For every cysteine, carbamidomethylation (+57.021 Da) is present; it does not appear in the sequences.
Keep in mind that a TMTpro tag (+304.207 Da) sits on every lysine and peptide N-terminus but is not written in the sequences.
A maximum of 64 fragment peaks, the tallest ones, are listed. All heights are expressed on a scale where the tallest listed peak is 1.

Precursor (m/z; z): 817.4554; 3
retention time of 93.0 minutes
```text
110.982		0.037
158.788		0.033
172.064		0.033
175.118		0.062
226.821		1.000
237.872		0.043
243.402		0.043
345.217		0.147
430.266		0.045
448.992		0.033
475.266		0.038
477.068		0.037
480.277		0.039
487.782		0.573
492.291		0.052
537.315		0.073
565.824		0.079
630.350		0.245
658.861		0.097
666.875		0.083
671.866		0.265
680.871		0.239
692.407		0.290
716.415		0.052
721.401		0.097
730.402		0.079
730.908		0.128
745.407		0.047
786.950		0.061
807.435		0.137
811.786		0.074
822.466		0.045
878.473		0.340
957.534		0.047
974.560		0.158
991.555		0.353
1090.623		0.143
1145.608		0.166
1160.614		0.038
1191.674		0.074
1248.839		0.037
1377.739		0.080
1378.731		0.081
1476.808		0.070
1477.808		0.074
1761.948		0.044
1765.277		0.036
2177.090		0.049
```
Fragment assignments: 175.118 -> y1+ +R, 492.291 -> y4+ +GFI, 692.407 -> y6+ +TV, 807.435 -> y7+ +D, 878.473 -> y8+ +A, 991.555 -> y9+ +L, 1090.623 -> y10+ +V, 1191.674 -> y11+ +T, 1377.739 -> y13+ +GE, 1476.808 -> y14+ +V, 1761.948 -> y17+ +VAD, 345.217 -> b3++ +RID, 430.266 -> b5++ +VA, 974.560 -> b6+ +D, 487.782 -> b6++, 537.315 -> b7++ +V, 565.824 -> b8++ +G, 630.350 -> b9++ +E, 680.871 -> b10++ +T, 730.402 -> b11++ +V, 786.950 -> b12++ +L, 822.466 -> b13++ +A, 475.266 -> y4-NH3+, 957.534 -> b6-NH3+, 671.866 -> b10-H2O++, 721.401 -> b11-H2O++, 811.786 -> parent-NH3+++, 730.908 -> b11++ 13C, 1378.731 -> y13+ 13C, 1477.808 -> y14+ 13C
Candidates:
* RIDVADVGETVLADTVGFIR - 0.99
Theoretical neutral mass: 2449.3501 Da; Mass error: -2.3 ppm; Bond coverage: 13 of 19; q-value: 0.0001; Neutral mass: 2449.344 Da

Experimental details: Protease for the digest: trypsin. What were the spectra measured on? Orbitrap Fusion Lumos.